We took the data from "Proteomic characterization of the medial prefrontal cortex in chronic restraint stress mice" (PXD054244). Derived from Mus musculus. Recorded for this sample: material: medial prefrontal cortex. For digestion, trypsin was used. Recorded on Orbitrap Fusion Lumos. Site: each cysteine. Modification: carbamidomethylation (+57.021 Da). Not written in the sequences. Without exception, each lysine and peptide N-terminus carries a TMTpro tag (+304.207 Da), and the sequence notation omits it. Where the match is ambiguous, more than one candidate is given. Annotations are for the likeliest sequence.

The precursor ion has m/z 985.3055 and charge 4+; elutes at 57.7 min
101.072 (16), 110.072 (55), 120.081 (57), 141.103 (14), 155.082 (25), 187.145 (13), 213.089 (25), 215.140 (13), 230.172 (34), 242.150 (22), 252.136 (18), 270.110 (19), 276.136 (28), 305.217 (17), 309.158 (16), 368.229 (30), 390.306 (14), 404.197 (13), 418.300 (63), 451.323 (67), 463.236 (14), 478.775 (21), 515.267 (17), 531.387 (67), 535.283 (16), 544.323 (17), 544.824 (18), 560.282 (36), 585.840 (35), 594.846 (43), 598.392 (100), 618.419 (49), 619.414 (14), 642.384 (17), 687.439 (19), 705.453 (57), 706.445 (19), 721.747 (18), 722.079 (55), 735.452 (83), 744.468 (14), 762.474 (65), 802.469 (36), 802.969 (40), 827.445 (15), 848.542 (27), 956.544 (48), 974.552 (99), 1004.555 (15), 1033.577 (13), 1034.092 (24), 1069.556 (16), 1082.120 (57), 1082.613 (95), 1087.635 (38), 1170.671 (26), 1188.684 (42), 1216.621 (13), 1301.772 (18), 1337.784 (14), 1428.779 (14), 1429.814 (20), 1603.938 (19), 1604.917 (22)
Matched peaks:
| m/z | ion |
|---|---|
| 101.072 | immonium Q |
| 110.072 | immonium H |
| 120.081 | immonium F |
| 155.082 | GP internal |
| 187.145 | LT-CO internal |
| 213.089 | PD internal |
| 215.140 | LT internal |
| 242.150 | LQ internal |
| 252.136 | PPG internal |
| 270.110 | GPD internal |
| 276.136 | QF internal |
| 305.217 | whole tag |
| 309.158 | PPN internal |
| 368.229 | y3 2+ |
| 390.306 | a1 |
| 404.197 | QFQ internal |
| 418.300 | b1 |
| 451.323 | y1 |
| 463.236 | PGPPN internal |
| 531.387 | b2 |
| 560.282 | PPGPPN internal |
| 598.392 | y2 |
| 618.419 | b3 |
| 687.439 | b4-H2O |
| 705.453 | b4 |
| 721.747 | y18 3+ |
| 735.452 | y3 |
| 744.468 | b5-H2O |
| 762.474 | b5 |
| 802.469 | y12 2+ |
| 802.969 | y12 2+ 13C |
| 848.542 | y4 |
| 956.544 | y15 2+ |
| 974.552 | b7 |
| 1033.577 | y17 2+ |
| 1082.120 | y18 2+ |
| 1082.613 | y18 2+ 13C |
| 1087.635 | b8 |
| 1170.671 | b9-H2O |
| 1188.684 | b9 |
| 1301.772 | b10 |
| 1429.814 | b11 |
| 1603.938 | y12 |
Leading candidate: LLSSGPDLTLQFQAPPGPPNPGLGQGFVLHFK
Chance of being right: 0.99
Modified residues: only the fixed ones | Calculated mass: 3937.1751 Da | Precursor mass error: +4.5 ppm | Share of listed intensity explained: 78% | Backbone bonds with an ion: 18 of 31 | Protein match: Seizure 6-like protein 2 (Sez6l2, Q4V9Z5) | Species: Mus musculus | Observed mass: 3937.193 Da